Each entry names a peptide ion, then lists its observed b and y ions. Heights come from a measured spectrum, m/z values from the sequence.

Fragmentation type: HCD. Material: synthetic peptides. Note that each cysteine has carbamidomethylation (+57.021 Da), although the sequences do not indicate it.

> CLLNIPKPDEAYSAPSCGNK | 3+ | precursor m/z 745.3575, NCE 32
131.0815 = 34 [y2++]
147.1128 = 135 [y1]
274.1220 = 66 [b2]
318.1772 = 131 [y3]
331.6500 = 189 [y6++]
367.1685 = 40 [y7++]
387.2061 = 55 [b3]
478.2079 = 146 [y4]
501.2490 = 387 [b4]
565.2399 = 98 [y5]
614.3331 = 109 [b5]
662.2927 = 1000 [y6]
698.2959 = 144 [y13++]
733.3298 = 253 [y7]
751.3714 = 40 [b13++]
762.3434 = 75 [y14++]
810.8698 = 426 [y15++]
820.3618 = 469 [y8]
867.4118 = 261 [y16++]
980.9753 = 62 [y18++]
983.4251 = 150 [y9]
1054.4623 = 102 [y10]
1183.5048 = 53 [y11]
1251.6401 = 75 [b11]
1395.5845 = 299 [y13]

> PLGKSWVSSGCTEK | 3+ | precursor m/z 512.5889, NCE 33
147.1128 = 219 [y1]
211.1441 = 169 [b2]
242.1499 = 36 [b5++]
268.1656 = 35 [b3]
276.1554 = 57 [y2]
335.1896 = 59 [b6++]
377.2031 = 107 [y3]
384.7238 = 34 [b7++]
396.2605 = 84 [b4]
594.2552 = 188 [y5]
663.3113 = 186 [y12++]
669.3719 = 89 [b6]
681.2872 = 322 [y6]
719.8534 = 208 [y13++]
768.3193 = 1000 [y7]
867.3876 = 172 [y8]
1053.4669 = 80 [y9]
1140.4990 = 89 [y10]

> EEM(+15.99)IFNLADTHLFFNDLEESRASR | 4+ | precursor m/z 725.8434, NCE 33
175.1190 = 139 [y1]
288.6642 = 81 [y5++]
406.1279 = 231 [b3]
474.2489 = 356 [y8++]
574.2849 = 159 [y14+++]
607.9675 = 287 [y15+++]
646.3098 = 180 [y16+++]
662.3180 = 196 [y11++]
669.9888 = 307 [y17+++]
707.6835 = 377 [y18+++]
735.8522 = 719 [y12++]
745.6978 = 551 [y19+++]
789.3689 = 272 [b13++]
792.3943 = 620 [y13++]
794.7206 = 1000 [y20+++]
832.4153 = 146 [y21+++]
860.9237 = 329 [y14++]
911.4476 = 386 [y15++]
947.4905 = 98 [y8]
968.9610 = 476 [y16++]
1004.4796 = 567 [y17++]
1061.0216 = 207 [y18++]
1062.5175 = 156 [y9]
1118.0431 = 182 [y19++]

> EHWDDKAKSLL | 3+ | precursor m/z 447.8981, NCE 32
132.1019 = 1000 [y1]
245.1860 = 65 [y2]
267.1088 = 455 [b2]
330.2262 = 90 [y6++]
387.7396 = 296 [y7++]
453.1881 = 91 [b3]
460.3130 = 81 [y4]
531.3501 = 271 [y5]
538.2928 = 82 [y9++]
568.2150 = 161 [b4]
605.7962 = 47 [b10++]
606.8222 = 54 [y10++]
683.2420 = 55 [b5]